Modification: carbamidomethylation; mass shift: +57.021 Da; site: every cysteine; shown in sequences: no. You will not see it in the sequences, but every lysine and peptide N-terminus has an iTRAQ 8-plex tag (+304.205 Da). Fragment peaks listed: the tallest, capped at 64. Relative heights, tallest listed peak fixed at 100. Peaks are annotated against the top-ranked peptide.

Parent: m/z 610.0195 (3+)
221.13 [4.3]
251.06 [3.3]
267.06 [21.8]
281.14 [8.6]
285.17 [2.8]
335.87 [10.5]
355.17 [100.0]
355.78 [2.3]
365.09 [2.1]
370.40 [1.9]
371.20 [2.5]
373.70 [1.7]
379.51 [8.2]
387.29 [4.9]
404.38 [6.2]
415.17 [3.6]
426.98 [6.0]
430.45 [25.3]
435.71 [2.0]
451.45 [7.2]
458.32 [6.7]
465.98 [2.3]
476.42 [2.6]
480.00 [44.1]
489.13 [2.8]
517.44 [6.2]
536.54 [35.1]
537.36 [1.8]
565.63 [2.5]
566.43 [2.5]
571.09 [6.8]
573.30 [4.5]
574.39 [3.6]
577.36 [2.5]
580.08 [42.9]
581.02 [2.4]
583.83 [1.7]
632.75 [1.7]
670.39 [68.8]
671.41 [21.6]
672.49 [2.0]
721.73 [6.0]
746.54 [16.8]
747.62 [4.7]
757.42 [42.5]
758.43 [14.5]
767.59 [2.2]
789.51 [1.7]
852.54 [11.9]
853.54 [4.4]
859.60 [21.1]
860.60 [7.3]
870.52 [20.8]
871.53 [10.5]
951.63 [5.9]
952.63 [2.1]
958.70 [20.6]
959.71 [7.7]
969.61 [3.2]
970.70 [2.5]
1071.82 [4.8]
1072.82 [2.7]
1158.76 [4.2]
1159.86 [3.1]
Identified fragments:
| m/z | ion |
|---|---|
| 335.87 | y6^2+ |
| 379.51 | y7^2+ |
| 387.29 | y3 |
| 404.38 | b1 |
| 430.45 | b5^2+ |
| 458.32 | y4 |
| 480.00 | b6^2+ |
| 517.44 | b2 |
| 536.54 | b7^2+ |
| 573.30 | y5 |
| 580.08 | b8^2+ |
| 670.39 | y6 |
| 671.41 | y6 isotope |
| 746.54 | b4 |
| 747.62 | b4 isotope |
| 757.42 | y7 |
| 758.43 | y7 isotope |
| 852.54 | y8-H2O |
| 853.54 | y8-H2O isotope |
| 859.60 | b5 |
| 860.60 | b5 isotope |
| 870.52 | y8 |
| 871.53 | y8 isotope |
| 958.70 | b6 |
| 959.71 | b6 isotope |
| 969.61 | y9 |
| 1071.82 | b7 |
| 1072.82 | b7 isotope |
| 1158.76 | b8 |
| 1159.86 | b8 isotope |
ID: VLTQLVLSPDAPDR
Estimated probability: 0.99
Chemical formula: C74[13C]7H138N21[15N]O25
Calculated monoisotopic mass: 1827.0409 Da
Protein: RNA polymerase II subunit A C-terminal domain phosphatase (Ctdp1, A0A0G2K0J7)
Order taken from the database: T3-Q4, P12-R14

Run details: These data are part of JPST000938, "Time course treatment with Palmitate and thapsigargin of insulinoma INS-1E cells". This sample is of Rattus rattus origin. The sample: material: INS-1E insulinoma cells; strain: INS-1E. The proteins underwent trypsin digestion. The measurements used LTQ Orbitrap Velos as the mass spectrometer and CID for fragmentation. Low-resolution MS/MS; allow 0.5 m/z on fragment masses.